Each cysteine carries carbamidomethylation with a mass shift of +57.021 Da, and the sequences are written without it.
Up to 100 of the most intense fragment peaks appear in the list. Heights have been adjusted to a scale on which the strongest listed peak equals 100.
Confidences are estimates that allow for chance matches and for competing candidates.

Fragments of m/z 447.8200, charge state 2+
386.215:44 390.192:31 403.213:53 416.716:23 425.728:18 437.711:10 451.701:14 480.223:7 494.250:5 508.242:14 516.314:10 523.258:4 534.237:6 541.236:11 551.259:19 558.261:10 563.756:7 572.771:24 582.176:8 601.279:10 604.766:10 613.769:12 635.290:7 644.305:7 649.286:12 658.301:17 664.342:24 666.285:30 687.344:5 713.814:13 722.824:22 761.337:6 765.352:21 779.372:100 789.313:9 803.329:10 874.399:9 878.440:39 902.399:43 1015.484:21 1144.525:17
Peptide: no peptide assigned
Precursor neutral mass: 893.625 Da

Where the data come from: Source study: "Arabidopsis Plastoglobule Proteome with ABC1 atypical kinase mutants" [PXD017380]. The specimen is from Arabidopsis thaliana. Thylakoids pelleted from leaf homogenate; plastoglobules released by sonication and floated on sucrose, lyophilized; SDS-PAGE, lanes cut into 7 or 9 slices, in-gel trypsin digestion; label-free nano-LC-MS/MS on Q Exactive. Conditions of this sample: strain: Col-0; time: 2.5 weeks growth; medium: soil, 16 hour photoperiod. Digest: trypsin. The mass spectrometer used for acquisition was Q Exactive.